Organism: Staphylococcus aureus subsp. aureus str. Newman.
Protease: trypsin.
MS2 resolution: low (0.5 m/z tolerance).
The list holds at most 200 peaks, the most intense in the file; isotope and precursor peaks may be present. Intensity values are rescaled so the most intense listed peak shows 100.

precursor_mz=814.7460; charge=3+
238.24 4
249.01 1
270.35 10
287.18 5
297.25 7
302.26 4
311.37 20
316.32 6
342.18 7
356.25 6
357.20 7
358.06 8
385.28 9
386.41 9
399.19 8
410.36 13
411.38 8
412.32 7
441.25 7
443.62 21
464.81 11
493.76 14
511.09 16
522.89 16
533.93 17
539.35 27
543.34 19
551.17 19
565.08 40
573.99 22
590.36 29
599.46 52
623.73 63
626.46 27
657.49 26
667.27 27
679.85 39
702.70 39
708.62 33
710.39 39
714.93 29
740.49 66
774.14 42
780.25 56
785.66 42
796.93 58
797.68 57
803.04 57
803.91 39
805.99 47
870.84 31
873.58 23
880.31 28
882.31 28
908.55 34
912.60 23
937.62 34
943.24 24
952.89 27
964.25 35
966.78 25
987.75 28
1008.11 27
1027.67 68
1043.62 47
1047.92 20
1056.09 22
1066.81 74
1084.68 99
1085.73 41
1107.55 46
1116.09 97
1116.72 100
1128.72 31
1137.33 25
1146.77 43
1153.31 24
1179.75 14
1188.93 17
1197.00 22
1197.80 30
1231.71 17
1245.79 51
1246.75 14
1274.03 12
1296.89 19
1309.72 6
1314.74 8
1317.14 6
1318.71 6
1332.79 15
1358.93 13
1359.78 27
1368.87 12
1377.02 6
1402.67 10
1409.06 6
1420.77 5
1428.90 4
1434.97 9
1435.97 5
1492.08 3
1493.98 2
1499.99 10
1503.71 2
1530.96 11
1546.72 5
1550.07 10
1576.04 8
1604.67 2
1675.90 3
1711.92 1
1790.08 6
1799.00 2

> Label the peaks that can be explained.
* 311.37 = y3 +VGK[+8.0142]
* 410.36 = y4 +V
* 270.35 = y5(2+) +E
* 626.46 = y6 +S
* 740.49 = y7 +N
* 912.60 = y9 +TA
* 1027.67 = y10 +D
* 1084.68 = y11 +G
* 1197.80 = y12 +I
* 599.46 = y12(2+)
* 1296.89 = y13 +V
* 805.99 = y16(2+) +NTV
* 1146.77 = b11
* 573.99 = b11(2+)
* 1245.79 = b12 +V
* 623.73 = b12(2+)
* 1358.93 = b13 +I
* 679.85 = b13(2+)
* 708.62 = b14(2+) +G
* 1530.96 = b15 +D
* 952.89 = b19(2+)
* 1066.81 = b21(2+) +EV
* 1116.09 = b22(2+) +V
* 1179.75 = y12-H2O
* 297.25 = b3-NH3
* 1799.00 = b18-H2O
* 1008.11 = b20-H2O(2+)
* 657.49 = a7
* 539.35 = b5-H2O or y5
* 1085.73 = y11 13C
* 1246.75 = b12 13C

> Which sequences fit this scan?
EALENAGFNTVVIGDTANSEVVGK[+8.0142] [firm]

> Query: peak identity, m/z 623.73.
The ion b12(2+) gives the peak at m/z 623.73; it corresponds to the first 12 residues (EALENAGFNTVV), charge 2+.

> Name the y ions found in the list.
y3, y4, y5, y6, y7, y9, y10, y11, y12, y13 and y16.